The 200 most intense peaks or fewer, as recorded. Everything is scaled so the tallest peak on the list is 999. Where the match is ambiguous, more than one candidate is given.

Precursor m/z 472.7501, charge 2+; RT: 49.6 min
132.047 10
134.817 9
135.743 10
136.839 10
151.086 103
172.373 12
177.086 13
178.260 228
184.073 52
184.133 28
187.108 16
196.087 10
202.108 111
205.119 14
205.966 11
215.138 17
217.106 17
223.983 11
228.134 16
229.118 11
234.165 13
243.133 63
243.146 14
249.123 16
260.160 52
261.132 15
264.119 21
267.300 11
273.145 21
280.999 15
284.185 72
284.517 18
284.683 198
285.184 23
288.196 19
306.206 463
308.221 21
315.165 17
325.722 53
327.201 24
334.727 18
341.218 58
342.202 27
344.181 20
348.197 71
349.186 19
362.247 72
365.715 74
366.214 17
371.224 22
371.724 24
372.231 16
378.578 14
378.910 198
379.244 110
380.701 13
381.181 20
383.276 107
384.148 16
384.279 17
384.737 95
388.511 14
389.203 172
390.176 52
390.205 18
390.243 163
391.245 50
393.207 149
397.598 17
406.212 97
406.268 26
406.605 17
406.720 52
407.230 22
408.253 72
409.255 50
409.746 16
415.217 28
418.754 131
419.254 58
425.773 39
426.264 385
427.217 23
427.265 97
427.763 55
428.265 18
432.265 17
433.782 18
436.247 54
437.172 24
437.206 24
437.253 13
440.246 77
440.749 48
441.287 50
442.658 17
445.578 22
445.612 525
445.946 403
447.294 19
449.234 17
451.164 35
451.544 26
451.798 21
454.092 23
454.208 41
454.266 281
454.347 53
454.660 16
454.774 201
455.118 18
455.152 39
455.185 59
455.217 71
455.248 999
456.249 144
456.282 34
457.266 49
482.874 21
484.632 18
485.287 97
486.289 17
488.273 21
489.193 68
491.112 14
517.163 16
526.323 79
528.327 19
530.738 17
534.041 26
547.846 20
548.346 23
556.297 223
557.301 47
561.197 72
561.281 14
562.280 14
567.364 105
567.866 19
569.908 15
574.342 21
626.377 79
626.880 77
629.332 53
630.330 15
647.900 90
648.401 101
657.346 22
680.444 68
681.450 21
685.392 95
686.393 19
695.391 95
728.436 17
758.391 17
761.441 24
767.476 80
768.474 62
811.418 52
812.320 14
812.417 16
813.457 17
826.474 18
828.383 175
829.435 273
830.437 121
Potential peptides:
#1 VEVEVTTAP - good, 90%
PTMs: none
Monoisotopic mass: 943.4862 Da
Precursor mass error: -0.6 ppm
Matched intensity: 9%
Backbone bonds with an ion: 6 of 8
Protein: Transmembrane protein 131 (TMEM131, Q92545)
Residues: 312-320
Organism: Homo sapiens
Precursor neutral mass: 943.486 Da
Order not fixed by the main ion series: V1-E2, V3-E4
Annotated peaks: y2 187.108; b2 229.118; y4 389.203; y4 iso1 390.205; y5 488.273; b5 556.297; b5 iso1 557.301; b6 657.346; b7 758.391; b8-H2O 811.418; b8-H2O iso1 812.417; b8 829.435; b8 iso1 830.437

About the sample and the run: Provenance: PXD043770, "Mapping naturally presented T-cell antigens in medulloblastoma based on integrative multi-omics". Biological source: Homo sapiens. Immunopeptidomics atlas of medulloblastoma: HLA class I and class II peptides were immunoprecipitated from tumors of patients and sequenced by LC-MS/MS to find tumor-associated antigens, compared against a benign immunopeptidome database and integrated with transcriptomic and epigenetic data. Each tumor gives HLA class I and, for some, class II eluates, often with repeated injections. Experimental condition: material: brain tumor tissue; clinical group: medulloblastoma; extract: HLA class I immunoprecipitation (W6/32). Which protease was used? None; the peptides were measured undigested. Which instrument and fragmentation? Orbitrap Fusion Lumos and CID.